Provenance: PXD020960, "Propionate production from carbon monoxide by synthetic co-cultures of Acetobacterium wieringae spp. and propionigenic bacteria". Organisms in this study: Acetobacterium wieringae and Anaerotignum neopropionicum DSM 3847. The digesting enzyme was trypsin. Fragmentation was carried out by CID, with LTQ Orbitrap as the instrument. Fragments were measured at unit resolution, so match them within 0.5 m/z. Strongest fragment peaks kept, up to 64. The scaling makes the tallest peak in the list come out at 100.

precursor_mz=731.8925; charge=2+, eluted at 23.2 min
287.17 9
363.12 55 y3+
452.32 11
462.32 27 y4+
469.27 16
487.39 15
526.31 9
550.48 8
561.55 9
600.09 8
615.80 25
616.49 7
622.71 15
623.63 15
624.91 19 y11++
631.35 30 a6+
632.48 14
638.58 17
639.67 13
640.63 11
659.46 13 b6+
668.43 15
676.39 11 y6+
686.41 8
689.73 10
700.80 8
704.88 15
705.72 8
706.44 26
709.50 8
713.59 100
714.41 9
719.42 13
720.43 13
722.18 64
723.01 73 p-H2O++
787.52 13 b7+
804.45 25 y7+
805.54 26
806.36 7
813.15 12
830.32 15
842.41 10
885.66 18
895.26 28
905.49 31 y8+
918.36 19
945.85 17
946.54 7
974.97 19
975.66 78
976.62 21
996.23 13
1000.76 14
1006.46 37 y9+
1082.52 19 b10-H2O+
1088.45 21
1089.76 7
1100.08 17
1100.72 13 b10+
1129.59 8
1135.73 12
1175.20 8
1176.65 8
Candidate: ITLETTQDVVSTR (0.99)
Calculated monoisotopic mass: 1461.7675 Da | Share of listed intensity explained: 29% | Backbone bonds with an ion: 7 of 12 | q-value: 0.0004 | Protein match: Transcription termination factor Rho (rho, A0A1F2PK43) | Neutral mass: 1461.770 Da | Order not shown by the fragments: I1-T2, L3-E4, D8-V9, S11-R13